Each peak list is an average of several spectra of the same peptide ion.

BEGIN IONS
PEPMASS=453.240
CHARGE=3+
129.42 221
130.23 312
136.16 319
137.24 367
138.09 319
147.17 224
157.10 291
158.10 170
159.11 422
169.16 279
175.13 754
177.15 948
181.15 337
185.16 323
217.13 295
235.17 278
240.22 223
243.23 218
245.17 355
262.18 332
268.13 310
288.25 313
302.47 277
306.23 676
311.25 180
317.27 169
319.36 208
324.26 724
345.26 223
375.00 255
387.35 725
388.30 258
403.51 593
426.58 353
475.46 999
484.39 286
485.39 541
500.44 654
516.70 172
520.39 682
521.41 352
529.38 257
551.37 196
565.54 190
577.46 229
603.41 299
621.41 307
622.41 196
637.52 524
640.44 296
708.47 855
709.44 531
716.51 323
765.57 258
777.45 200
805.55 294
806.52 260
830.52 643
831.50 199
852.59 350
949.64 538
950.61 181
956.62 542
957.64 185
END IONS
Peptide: FNM[+15.9949]PSQHIVIR
Confidence: 0.99
Mods: oxidation on M3 | Elemental formula: C60H96N18O16S | Calculated monoisotopic mass: 1356.6972 Da | Explained intensity: 28% | Bonds covered: 9 of 10 | Stretches of unproven order: F1-N2
What each peak is: 475.46 = y8²⁺, 175.13 = y1, 387.35 = y3, 500.44 = y4, 949.64 = y8, 637.52 = y5, 852.59 = y7, 262.18 = b2, 288.25 = y2, 157.10 = y1-H2O, 765.57 = y6, 388.30 = y3 isotope, 319.36 = y5²⁺, 950.61 = y8 isotope, 317.27 = y8³⁺

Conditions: Organism(s): Zea mays. The spectra were recorded with HCD fragmentation. Fragment m/z values are accurate only to about 0.5.